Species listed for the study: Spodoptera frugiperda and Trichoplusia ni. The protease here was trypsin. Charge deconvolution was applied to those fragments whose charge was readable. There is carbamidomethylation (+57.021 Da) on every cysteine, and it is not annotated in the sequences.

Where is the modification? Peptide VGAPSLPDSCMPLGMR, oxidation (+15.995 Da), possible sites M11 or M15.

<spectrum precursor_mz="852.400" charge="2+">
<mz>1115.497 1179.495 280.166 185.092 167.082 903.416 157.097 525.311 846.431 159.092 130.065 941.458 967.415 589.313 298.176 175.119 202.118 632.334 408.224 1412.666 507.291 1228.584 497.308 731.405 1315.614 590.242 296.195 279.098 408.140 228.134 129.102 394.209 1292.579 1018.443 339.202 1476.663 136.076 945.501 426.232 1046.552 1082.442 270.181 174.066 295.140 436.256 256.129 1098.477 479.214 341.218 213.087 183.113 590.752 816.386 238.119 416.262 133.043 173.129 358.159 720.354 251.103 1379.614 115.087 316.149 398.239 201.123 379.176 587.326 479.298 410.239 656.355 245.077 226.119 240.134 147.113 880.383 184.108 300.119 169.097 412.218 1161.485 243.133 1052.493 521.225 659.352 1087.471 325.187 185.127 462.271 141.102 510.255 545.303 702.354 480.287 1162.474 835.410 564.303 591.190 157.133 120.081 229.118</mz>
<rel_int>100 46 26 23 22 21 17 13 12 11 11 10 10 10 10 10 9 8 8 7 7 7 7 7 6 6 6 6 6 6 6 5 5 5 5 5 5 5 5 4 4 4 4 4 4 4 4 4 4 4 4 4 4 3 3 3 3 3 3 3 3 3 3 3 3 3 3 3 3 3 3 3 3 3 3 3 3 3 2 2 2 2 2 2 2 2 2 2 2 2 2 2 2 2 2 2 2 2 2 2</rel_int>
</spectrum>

For y3 at 379.176 and y5 at 589.313, M15 gives a match and placement on M11 gives none. Modified at M15: VGAPSLPDSCMPLGM(+15.99)R.

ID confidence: secure
Peak identities:
129.10 a2
133.04 C(cam) immonium
141.10 int AP-28
157.10 b2
167.08 int PS-18
169.10 int AP
173.13 int SL-28
175.12 y1
183.11 int SL-18
185.09 int PS
201.12 int SL
213.09 int PD
226.12 int GAP
228.13 b3
238.12 int APS-18
256.13 int APS
280.17 int PSL-18
298.18 int PSL
300.12 int PDS
325.19 b4
379.18 y3
394.21 b5-18
412.22 b5
507.29 b6-18
510.26 int PSLPD
525.31 y5-64
589.31 y5
591.19 int PDSCM
656.36 y6-64
720.35 y6
816.39 y7-64
880.38 y7
903.42 y8-64
967.42 y8
1018.44 y9-64
1082.44 y9
1115.50 y10-64
1161.49 y10-18
1162.47 y10-17
1179.50 y10
1228.58 y11-64
1292.58 y11
1315.61 y12-64
1379.61 y12
1412.67 y13-64
1476.66 y13